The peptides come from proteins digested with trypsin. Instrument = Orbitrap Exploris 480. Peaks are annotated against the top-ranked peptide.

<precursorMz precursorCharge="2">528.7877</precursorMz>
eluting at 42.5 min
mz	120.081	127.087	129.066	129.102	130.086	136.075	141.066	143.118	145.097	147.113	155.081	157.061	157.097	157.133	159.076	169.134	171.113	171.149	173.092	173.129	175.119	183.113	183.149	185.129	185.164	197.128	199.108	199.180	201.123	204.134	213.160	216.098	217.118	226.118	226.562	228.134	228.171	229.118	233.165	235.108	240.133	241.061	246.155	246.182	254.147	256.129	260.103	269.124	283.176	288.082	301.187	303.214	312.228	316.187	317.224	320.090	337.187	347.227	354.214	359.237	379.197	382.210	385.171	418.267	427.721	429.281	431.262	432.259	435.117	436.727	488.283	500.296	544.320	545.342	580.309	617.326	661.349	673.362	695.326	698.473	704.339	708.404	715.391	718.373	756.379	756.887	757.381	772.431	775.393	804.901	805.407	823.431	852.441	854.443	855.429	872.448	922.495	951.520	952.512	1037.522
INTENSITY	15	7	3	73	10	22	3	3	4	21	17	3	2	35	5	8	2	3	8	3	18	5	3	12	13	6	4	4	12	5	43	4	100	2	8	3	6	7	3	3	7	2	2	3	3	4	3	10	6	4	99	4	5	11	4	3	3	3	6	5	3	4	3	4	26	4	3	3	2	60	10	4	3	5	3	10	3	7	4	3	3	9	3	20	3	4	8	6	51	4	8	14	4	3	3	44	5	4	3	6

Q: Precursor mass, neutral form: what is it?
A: Neutral mass = 2 × (m/z − 1.00728) = 1055.561 Da.

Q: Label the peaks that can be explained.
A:
- y1, 175.119
- y2, 246.155
- y3, 359.237
- y4, 488.283
- y5, 617.326
- y6, 718.373
- y7, 775.393
- y8, 872.448
- y8++, 436.727
- b2, 185.129
- y7-H2O, 757.381
- y7-H2O++, 379.197
- y8-H2O, 854.443
- y8-H2O++, 427.721
- a2, 157.133
- internal PGT, 256.129
- internal PGTE, 385.171

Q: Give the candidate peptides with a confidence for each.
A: ALPGTEELAR (almost certain, 99%)

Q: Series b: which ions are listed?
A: b2.

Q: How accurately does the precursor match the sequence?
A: Theory gives m/z 528.7878; the error is then -0.3 ppm.